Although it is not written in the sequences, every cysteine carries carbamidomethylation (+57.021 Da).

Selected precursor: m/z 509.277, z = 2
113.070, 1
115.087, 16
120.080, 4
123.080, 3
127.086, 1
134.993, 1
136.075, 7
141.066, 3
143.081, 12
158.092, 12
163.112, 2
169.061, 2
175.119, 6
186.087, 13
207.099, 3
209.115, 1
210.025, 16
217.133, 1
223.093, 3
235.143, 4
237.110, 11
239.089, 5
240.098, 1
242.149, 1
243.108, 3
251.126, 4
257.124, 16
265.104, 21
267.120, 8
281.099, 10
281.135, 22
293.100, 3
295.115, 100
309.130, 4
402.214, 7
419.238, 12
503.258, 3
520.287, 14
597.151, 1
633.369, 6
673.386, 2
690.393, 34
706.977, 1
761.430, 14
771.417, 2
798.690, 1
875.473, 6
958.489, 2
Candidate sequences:
1. AANAGLTPFR | secure
Modified residues: none
Chemical formula: C45H72N14O13
Theoretical neutral mass: 1016.5403 Da
Matched intensity: 39%
Cleavages seen: 7 of 9
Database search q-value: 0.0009
Assignments:
113.070, 1 <?>
115.087, 16 <a2>
120.080, 4 <Imm-F>
123.080, 3 <?>
127.086, 1 <?>
134.993, 1 <?>
136.075, 7 <?>
141.066, 3 <?>
143.081, 12 <b2>
158.092, 12 <y1-NH3>
163.112, 2 <?>
169.061, 2 <?>
175.119, 6 <y1>
186.087, 13 <?>
207.099, 3 <?>
209.115, 1 <?>
210.025, 16 <?>
217.133, 1 <?>
223.093, 3 <?>
235.143, 4 <?>
237.110, 11 <?>
239.089, 5 <?>
240.098, 1 <b3-NH3>
242.149, 1 <int. AGL>
243.108, 3 <int. NAG>
251.126, 4 <?>
257.124, 16 <b3>
265.104, 21 <?>
267.120, 8 <?>
281.099, 10 <?>
281.135, 22 <?>
293.100, 3 <?>
295.115, 100 <?>
309.130, 4 <?>
402.214, 7 <y3-NH3>
419.238, 12 <y3>
503.258, 3 <y4-NH3>
520.287, 14 <y4>
597.151, 1 <?>
633.369, 6 <y5>
673.386, 2 <?>
690.393, 34 <y6>
706.977, 1 <?>
761.430, 14 <y7>
771.417, 2 <?>
798.690, 1 <?>
875.473, 6 <y8>
958.489, 2 <?>

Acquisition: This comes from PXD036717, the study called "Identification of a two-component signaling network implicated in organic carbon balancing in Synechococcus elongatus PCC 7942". The sample was prepared from Synechococcus elongatus PCC 7942 = FACHB-805. Sample details: strain: PCC 7942; material: cells; genotype: sucrose export strain (CscB-SPS); extract: streptavidin-enriched biotinylated proteins; comparison: ManS-APEX2 bait versus parent strain without fusion. Peptides were produced with trypsin as the protease. Instrument: Q Exactive. Peaks come from MaxQuant's processed lists, in which most multiply charged fragments are given as 1+.